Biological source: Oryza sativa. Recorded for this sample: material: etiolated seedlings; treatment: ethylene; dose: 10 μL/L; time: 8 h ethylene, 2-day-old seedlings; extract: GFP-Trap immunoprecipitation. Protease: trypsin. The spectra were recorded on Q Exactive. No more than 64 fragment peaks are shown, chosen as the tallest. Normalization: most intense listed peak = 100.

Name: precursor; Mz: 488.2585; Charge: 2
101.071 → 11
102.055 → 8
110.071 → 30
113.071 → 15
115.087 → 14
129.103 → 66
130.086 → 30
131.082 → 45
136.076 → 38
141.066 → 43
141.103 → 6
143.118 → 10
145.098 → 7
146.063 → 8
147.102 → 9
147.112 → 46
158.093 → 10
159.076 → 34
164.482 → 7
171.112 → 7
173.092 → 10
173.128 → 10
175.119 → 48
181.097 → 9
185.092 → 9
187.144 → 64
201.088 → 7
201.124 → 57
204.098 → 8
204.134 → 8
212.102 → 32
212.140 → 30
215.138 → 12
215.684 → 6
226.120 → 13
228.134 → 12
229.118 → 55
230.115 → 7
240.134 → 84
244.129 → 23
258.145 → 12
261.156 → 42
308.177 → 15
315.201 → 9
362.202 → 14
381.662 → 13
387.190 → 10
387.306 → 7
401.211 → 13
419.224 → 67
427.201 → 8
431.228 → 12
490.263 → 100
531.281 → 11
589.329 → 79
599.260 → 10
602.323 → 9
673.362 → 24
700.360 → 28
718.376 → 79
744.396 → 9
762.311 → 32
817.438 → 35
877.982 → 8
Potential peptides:
1. GTVEVAGTNK (confident)
Modifications: none | Formula: C40H70N12O16 | Intensity explained: 66% | Bond coverage: 8 of 9 | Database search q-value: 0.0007
Fragment matches: y1 at 147.112 | y2 at 261.156 | y3 at 362.202 | y4 at 419.224 | y5 at 490.263 | y6 at 589.329 | y7 at 718.376 | y8 at 817.438 | b2 at 159.076 | b3 at 258.145 | b4 at 387.190 | y1-H2O at 129.103 | y1-NH3 at 130.086 | y2-NH3 at 244.129 | y4-H2O at 401.211 | y7-H2O at 700.360 | b2-H2O at 141.066 | b3-H2O at 240.134 | a2 at 131.082 | VA-CO internal at 143.118 | VA internal at 171.112 | TV-CO internal at 173.128 | TV internal at 201.124 | AGT-H2O internal at 212.102 | VAG internal at 228.134 | VE internal at 229.118 | AGT internal at 230.115 | Imm-E at 102.055